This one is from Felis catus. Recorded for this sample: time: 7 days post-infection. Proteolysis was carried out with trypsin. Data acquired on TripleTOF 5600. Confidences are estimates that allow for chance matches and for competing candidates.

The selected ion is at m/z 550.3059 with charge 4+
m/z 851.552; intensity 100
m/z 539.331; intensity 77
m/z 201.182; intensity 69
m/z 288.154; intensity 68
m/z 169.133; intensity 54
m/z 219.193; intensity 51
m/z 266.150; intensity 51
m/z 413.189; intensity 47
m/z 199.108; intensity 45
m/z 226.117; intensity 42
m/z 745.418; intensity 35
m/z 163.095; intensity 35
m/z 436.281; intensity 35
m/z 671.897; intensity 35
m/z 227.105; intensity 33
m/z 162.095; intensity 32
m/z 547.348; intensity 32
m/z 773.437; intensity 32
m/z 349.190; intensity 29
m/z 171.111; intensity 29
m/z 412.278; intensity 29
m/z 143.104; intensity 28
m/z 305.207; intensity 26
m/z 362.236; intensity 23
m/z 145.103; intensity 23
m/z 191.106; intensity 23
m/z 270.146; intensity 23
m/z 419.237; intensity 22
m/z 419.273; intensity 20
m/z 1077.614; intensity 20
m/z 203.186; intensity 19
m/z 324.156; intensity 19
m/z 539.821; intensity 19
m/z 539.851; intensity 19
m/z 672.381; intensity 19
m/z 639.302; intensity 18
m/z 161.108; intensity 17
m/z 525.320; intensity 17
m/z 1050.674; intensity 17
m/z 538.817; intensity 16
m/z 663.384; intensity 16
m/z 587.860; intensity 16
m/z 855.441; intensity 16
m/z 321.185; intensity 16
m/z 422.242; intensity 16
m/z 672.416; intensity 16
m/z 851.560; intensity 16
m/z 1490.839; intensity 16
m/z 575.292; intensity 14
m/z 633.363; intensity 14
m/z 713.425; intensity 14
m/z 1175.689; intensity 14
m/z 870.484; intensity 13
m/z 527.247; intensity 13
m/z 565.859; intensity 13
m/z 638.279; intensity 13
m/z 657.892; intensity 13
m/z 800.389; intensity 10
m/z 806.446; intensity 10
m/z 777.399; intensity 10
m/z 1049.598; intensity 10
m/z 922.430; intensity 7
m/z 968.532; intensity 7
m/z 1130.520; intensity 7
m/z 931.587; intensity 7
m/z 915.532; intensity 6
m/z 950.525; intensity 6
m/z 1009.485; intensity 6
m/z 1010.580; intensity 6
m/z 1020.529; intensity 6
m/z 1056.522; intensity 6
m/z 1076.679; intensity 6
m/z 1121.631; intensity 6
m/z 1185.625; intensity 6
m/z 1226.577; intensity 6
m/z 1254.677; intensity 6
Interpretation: (+304.21)-GGK(+304.21)PEPPAM(+15.99)PQPVPTA, 99%
Chemical formula: C84[13C]14H160N24[15N]2O28S
Monoisotopic mass: 2197.2026 Da
Cleavages seen: 8 of 15
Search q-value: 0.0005
Source protein: Small ribosomal subunit protein uS3 (RPS3, A0ABI7ZXA7)
Location: 229-244
Neutral mass: 2197.194 Da
Residues whose order the peaks leave open: G2-K3, P4-E5, P7-A8, P10-V13, T15-A16
Labelled peaks: 191.106 y2; 266.150 PPA internal; 270.146 y3-H2O; 288.154 y3; 324.156 PEP internal; 362.236 b1; 413.189 PPAM(+15.99) internal; 422.242 PQPV internal; 539.331 b5^2+; 587.860 b6^2+; 663.384 b8-NH3^2+; 671.897 b8^2+; 745.418 b9^2+; 851.552 b3; 931.587 b4-NH3